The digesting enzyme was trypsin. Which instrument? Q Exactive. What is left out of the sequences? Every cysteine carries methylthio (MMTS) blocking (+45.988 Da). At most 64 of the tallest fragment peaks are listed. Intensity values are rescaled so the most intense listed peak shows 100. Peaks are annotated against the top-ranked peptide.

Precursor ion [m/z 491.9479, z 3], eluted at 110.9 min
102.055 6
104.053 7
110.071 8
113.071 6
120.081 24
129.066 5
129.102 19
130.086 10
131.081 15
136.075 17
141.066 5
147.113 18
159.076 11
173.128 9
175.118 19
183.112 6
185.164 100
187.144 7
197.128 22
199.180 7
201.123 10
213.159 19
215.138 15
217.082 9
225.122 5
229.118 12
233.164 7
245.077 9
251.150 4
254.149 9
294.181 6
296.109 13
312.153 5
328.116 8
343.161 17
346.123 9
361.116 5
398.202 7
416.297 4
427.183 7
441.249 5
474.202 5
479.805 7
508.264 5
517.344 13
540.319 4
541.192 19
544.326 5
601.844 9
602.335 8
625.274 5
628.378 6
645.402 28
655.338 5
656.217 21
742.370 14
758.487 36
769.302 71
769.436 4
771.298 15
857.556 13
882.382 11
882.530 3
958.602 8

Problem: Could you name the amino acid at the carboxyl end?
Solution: Arginine, R.

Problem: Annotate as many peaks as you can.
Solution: 175.118: y1; 416.297: y3; 517.344: y4; 645.402: y5; 758.487: y6; 857.556: y7; 958.602: y8; 479.805: y8^2; 544.326: y9^2; 601.844: y10^2; 159.076: b2; 628.378: y5-NH3; 141.066: b2-H2O; 254.149: b3-H2O; 131.081: a2; 328.116: int. DET-H2O; 346.123: int. DET; 102.055: E immonium

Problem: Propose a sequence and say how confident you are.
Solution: GTLDETVLQTLKR, 0.99

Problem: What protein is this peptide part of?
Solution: Protein YIP4 (YIP4, P53093), residues 42 to 54.

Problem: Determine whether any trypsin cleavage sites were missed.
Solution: Uncut after K12; total 1.